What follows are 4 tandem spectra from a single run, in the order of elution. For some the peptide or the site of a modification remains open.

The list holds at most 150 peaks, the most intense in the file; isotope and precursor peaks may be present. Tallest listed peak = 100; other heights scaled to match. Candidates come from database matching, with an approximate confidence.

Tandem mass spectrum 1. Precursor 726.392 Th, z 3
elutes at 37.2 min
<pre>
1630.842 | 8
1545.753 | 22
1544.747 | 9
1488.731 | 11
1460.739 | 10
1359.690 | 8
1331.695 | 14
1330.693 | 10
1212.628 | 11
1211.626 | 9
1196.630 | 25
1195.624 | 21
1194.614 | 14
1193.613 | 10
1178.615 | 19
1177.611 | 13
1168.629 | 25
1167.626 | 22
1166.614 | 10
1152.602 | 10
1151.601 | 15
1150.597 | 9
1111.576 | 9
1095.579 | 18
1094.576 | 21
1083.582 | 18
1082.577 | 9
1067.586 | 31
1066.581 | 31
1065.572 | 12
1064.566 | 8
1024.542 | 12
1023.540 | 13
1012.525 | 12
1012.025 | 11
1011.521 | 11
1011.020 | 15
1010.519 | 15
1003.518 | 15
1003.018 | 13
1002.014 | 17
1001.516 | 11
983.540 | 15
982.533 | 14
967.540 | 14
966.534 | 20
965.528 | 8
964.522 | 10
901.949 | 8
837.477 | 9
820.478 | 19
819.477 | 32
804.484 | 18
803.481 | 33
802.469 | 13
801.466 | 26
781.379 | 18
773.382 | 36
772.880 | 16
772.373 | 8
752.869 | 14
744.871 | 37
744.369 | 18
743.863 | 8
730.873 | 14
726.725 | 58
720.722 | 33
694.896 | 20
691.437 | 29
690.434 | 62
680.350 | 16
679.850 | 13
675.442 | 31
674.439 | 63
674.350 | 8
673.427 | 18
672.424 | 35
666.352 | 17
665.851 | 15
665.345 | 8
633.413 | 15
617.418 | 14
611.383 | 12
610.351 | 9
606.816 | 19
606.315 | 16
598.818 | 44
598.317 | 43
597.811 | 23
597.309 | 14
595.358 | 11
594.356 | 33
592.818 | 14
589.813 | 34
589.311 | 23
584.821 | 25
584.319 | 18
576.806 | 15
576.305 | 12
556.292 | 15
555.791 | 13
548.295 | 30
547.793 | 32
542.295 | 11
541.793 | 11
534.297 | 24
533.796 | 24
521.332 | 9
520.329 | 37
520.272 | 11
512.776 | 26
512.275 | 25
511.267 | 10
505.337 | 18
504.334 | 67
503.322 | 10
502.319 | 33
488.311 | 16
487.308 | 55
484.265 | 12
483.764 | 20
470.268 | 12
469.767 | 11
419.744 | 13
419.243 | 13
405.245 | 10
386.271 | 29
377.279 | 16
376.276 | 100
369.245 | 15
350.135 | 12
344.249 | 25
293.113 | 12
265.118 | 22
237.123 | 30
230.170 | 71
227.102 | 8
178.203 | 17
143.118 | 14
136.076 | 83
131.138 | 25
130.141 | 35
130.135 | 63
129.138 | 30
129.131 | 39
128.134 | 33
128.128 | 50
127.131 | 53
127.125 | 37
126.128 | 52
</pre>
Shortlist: none found

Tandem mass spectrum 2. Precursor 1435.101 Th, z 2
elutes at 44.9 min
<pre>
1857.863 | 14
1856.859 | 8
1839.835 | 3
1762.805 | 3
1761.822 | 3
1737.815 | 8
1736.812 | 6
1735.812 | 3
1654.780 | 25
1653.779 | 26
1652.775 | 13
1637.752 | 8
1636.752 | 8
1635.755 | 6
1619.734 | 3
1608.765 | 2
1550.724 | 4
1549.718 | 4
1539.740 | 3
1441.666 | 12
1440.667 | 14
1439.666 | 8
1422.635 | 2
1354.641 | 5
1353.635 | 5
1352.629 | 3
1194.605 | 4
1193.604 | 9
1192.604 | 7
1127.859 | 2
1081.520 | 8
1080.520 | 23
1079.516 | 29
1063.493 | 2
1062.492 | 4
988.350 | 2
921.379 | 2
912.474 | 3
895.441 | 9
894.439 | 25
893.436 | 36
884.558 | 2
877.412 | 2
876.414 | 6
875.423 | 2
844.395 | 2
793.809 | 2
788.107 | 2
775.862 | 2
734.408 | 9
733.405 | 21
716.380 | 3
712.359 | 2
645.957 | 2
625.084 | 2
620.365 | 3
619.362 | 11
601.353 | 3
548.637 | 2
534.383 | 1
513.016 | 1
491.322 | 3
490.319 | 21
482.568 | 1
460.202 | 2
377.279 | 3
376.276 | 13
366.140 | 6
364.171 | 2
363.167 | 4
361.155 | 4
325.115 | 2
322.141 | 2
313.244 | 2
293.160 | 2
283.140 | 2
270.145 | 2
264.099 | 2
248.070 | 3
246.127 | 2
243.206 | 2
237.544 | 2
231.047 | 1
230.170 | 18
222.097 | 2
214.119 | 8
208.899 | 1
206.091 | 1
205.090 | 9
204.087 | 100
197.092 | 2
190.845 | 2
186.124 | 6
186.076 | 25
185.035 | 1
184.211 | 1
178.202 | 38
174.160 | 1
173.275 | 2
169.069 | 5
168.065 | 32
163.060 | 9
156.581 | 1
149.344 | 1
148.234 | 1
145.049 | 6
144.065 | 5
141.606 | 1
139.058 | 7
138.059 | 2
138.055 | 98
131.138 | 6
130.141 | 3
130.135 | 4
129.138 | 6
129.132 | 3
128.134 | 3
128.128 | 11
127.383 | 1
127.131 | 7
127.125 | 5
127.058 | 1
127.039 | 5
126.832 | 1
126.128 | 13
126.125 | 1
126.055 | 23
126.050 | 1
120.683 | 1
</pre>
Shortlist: unidentified

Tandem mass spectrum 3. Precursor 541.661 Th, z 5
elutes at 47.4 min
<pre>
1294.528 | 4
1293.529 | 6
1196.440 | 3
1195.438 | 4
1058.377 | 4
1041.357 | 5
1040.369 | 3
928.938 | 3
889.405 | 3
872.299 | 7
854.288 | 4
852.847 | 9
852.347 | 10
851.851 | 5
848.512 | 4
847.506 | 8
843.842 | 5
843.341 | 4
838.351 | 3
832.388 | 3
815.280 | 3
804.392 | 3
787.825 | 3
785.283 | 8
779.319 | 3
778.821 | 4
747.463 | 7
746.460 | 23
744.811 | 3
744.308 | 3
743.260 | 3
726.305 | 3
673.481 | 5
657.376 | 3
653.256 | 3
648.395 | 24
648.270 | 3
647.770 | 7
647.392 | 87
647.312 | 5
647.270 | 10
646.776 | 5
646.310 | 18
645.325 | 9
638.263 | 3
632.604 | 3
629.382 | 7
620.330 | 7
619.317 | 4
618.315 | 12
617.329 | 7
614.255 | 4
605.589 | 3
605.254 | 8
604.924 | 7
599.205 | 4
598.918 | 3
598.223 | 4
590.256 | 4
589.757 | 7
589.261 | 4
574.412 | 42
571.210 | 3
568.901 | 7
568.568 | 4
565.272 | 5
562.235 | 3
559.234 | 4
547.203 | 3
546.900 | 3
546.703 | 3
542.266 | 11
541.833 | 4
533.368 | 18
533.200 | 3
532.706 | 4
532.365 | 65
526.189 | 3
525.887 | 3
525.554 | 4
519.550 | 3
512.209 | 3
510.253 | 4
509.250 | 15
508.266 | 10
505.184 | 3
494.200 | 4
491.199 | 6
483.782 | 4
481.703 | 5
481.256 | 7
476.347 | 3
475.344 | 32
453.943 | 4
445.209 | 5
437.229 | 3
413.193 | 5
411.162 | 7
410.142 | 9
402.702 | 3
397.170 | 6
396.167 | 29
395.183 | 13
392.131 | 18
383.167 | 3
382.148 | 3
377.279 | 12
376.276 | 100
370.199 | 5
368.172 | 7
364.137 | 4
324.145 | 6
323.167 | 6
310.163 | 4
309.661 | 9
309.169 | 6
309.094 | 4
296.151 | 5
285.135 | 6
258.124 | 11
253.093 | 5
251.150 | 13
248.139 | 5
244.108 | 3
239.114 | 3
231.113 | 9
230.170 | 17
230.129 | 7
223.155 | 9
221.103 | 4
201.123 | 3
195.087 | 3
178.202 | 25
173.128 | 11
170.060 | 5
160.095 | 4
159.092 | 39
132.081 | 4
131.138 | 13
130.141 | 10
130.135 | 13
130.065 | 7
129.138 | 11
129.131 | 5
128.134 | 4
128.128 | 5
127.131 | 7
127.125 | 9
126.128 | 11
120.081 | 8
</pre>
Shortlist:
* QFHLHWGSSDDHGSEHTVDGVK(tmt) (90%)
Peak identities: 376.276 (y1); 647.392 (y4); 532.365 (y3); 159.092 (Imm-W); 475.344 (y2); 396.167 (b3-NH3); 648.395 (y4 iso1); 746.460 (y5); 533.368 (y3 iso1); 646.310 (b5-NH3); 230.170 (cleaved tag); 509.250 (b4-NH3); 130.135 (reporter); 395.183 (b3-H2O); 251.150 (internal HL); 131.138 (reporter); 377.279 (y1 iso1); 129.138 (reporter); 126.128 (reporter); 258.124 (b2-H2O); 173.128 (internal TV-CO); 508.266 (b4-H2O); 852.347 (b15-NH3++); 130.141 (reporter); 647.270 (b11-NH3++); 645.325 (b5-H2O); 223.155 (internal HL-CO); 127.125 (reporter); 852.847 (b15-NH3++ iso1); 120.081 (Imm-F); 847.506 (y6); 747.463 (y5 iso1); 411.162 (internal HGSE); 647.770 (b11-NH3++ iso1); 620.330 (y10-H2O++); 127.131 (reporter); 589.757 (b10-NH3++); 629.382 (y4-H2O); 1293.529 (b11-NH3); 324.145 (internal HW); 397.170 (b3-NH3 iso1); 323.167 (b5-H2O++); 285.135 (internal FH); 646.776 (b11-H2O++); 128.128 (reporter); 253.093 (internal DH); 445.209 (b7-NH3++); 851.851 (b15-H2O++); 248.139 (a2); 413.193 (b3); 296.151 (internal HW-CO); 129.131 (reporter); 647.312 (b5-NH3 iso1); 128.134 (reporter); 221.103 (internal HT-H2O); 1294.528 (b11-NH3 iso1); 589.261 (b10-H2O++); 160.095 (Imm-W iso1); 848.512 (y6 iso1); 590.256 (b10-NH3++ iso1); 510.253 (b4-NH3 iso1); 483.782 (y7-H2O++); 648.270 (b11-NH3++ iso2); 476.347 (y2 iso1); 244.108 (internal WG); 744.811 (b13-NH3++ iso1); 195.087 (internal HG); 832.388 (b6-NH3); 889.405 (b7-NH3); 744.308 (b13-NH3++); 437.229 (internal LHW); 239.114 (internal HT); 201.123 (internal TV); 787.825 (b14-NH3++)

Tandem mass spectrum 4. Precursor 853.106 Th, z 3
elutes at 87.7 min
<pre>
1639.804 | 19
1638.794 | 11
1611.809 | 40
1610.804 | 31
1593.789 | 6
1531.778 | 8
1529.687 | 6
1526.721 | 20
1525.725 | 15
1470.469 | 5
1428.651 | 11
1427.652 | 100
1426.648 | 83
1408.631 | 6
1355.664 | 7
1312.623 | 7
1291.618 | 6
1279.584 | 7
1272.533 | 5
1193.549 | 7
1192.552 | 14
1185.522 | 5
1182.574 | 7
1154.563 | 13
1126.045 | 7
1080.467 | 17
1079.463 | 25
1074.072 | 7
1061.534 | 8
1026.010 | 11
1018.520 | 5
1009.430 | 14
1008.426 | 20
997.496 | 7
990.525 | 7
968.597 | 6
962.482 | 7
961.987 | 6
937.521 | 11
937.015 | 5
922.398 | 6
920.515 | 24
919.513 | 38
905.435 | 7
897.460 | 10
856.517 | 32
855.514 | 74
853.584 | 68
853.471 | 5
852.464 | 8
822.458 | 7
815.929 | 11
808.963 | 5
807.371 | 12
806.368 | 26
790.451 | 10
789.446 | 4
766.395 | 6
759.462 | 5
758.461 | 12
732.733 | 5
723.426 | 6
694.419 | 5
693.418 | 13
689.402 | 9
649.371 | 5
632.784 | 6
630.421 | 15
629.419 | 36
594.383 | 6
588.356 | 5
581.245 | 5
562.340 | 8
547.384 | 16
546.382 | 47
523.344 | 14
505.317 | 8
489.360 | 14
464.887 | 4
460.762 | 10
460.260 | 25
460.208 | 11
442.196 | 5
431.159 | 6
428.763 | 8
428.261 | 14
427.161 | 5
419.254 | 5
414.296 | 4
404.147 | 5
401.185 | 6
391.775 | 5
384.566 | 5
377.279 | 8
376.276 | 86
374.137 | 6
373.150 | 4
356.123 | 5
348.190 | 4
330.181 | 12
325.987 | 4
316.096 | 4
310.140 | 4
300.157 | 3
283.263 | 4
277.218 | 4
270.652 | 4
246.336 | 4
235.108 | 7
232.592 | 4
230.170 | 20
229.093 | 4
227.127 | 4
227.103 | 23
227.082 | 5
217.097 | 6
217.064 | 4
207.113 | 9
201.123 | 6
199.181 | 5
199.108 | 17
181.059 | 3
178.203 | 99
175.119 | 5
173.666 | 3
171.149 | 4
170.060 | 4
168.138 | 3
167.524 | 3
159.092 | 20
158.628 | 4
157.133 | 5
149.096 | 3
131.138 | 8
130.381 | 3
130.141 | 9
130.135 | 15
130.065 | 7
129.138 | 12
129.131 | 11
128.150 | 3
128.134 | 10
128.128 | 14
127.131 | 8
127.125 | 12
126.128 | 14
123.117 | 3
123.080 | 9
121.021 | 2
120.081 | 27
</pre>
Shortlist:
* FSIASDYRLEEDVLPEM(ox)GIK(tmt) (99%)
Peak identities: 1427.652 (b12 iso1); 376.276 (y1); 1426.648 (b12); 855.514 (y6-CH4SO); 546.382 (y3); 1611.809 (a14 iso1); 919.513 (y6); 629.419 (y4-CH4SO); 856.517 (y6-CH4SO iso1); 1610.804 (a14); 120.081 (Imm-F); 460.260 (y6++); 920.515 (y6 iso1); 1526.721 (b13 iso1); 230.170 (cleaved tag); 1639.804 (b14 iso1); 547.384 (y3 iso1); 1525.725 (b13); 130.135 (reporter); 630.421 (y4-CH4SO iso1); 126.128 (reporter); 489.360 (y2); 128.128 (reporter); 428.261 (y6-CH4SO++); 693.418 (y4); 758.461 (y5-CH4SO); 127.125 (reporter); 330.181 (b3-H2O); 129.138 (reporter); 1638.794 (b14); 1428.651 (b12 iso2); 129.131 (reporter); 460.762 (y6++ iso1); 128.134 (reporter); 130.141 (reporter); 207.113 (a2); 428.763 (y6-CH4SO++ iso1); 377.279 (y1 iso1); 1061.534 (y16-NH3++); 131.138 (reporter); 127.131 (reporter); 1182.574 (b10); 822.458 (y5); 235.108 (b2); 968.597 (y7-CH4SO); 431.159 (internal PEM(ox)G); 374.137 (internal PEM(ox)); 217.097 (b2-H2O); 1408.631 (b12-H2O); 759.462 (y5-CH4SO iso1); 694.419 (y4 iso1); 348.190 (b3)

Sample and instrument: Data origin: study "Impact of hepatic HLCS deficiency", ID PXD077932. Species sampled: Mus musculus. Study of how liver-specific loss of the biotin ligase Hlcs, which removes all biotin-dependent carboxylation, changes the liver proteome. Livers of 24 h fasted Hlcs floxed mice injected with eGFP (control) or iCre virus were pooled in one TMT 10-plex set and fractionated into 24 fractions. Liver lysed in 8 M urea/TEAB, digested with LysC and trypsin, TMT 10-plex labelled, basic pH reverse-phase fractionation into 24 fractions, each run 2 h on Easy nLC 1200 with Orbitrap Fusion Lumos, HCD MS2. Experimental condition: run type: fraction series; material: liver; genotype: Hlcs floxed; time: 24 h fasted; tmt mix: eGFP-injected control and iCre-injected Hlcs liver knockout; fraction: 17. The peptides come from proteins digested with trypsin. Peptides were fragmented with HCD and the spectra were recorded on Orbitrap Fusion Lumos.